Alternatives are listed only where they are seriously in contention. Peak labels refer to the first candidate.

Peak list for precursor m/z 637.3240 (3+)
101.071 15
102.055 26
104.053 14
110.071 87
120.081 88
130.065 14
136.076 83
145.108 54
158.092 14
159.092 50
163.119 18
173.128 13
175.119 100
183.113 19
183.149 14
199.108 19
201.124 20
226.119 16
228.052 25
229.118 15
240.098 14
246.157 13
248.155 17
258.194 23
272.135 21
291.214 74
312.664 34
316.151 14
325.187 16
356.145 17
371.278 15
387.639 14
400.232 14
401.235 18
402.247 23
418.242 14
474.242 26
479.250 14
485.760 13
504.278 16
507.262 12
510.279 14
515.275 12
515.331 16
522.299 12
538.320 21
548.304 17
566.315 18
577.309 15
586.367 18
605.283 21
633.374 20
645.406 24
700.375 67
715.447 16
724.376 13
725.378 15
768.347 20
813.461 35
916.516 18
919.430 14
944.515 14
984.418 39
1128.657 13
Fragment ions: 175.119 = y1 +R; 474.242 = y5; 605.283 = y6 +M; 768.347 = y7 +Y; 984.418 = y9 +SE; 700.375 = b5; 813.461 = b6 +L; 158.092 = y1-NH3; 101.071 = imm Q; 102.055 = imm E; 104.053 = imm M; 136.076 = imm Y; 145.108 = intact tag
Possible identities:
- [iTRAQ4plex]-QALQDLLSEYMGNAGR: strong
Mods: an iTRAQ 4-plex tag on the N-terminus
Elemental formula: C78[13C]3H132N23[15N]O27S
Calculated monoisotopic mass: 1908.9485 Da
Precursor error: +0.8 ppm
Cleavages seen: 7 of 15
Order not fixed by the main ion series: Q1-D5, S8-E9, G12-G15

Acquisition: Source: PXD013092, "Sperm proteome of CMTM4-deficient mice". Organism of origin: Mus musculus. Sample conditions: material: sperm; itraq mix: Cmtm4 knockout and wild type. Protein digestion was performed with trypsin. Measured on Q Exactive.